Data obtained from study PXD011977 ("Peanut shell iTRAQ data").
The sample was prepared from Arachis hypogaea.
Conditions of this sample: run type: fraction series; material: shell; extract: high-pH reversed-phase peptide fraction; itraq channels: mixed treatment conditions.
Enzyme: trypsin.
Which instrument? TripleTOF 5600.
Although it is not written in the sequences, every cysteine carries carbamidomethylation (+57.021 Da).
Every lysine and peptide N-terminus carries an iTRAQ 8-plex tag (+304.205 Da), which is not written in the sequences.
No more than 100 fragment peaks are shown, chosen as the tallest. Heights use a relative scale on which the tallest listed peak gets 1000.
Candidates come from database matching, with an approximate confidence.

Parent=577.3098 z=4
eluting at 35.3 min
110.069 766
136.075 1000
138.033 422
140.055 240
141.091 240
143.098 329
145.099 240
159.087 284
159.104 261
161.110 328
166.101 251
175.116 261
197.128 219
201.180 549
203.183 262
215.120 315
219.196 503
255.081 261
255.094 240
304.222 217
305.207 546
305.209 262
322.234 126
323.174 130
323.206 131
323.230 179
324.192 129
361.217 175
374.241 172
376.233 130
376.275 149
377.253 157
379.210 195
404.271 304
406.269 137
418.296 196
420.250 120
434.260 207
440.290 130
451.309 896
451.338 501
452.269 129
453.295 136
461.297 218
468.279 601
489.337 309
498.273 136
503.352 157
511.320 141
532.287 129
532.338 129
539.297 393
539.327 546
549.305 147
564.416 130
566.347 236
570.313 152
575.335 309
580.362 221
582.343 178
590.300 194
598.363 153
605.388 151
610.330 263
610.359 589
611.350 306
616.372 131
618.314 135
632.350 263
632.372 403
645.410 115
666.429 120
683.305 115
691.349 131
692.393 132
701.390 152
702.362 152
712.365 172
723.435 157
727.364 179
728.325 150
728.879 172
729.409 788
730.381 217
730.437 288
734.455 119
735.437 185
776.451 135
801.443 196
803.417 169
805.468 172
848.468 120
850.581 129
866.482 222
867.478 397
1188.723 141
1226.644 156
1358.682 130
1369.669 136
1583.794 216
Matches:
1. YAALGAPTLYDHPGPVFGR (99%)
Modifications: only the fixed ones
Elemental formula: C101[13C]7H160N27[15N]O28
Monoisotopic mass: 2305.2162 Da
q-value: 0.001
Neutral mass: 2305.210 Da
Order not shown by the fragments: G5-P7, T8-H12, P15-V16, F17-G18
Peak assignments: immonium H at 110.069, immonium Y at 136.075, y1 at 175.116, y3 at 379.210, b1 at 468.279, internal-PGPVF at 498.273, a2 at 511.320, y5 at 575.335, b3 at 610.359, y6 at 632.350, y7-NH3 at 712.365, b4 at 723.435, y7 at 729.409, y12 at 1358.682, y15 at 1583.794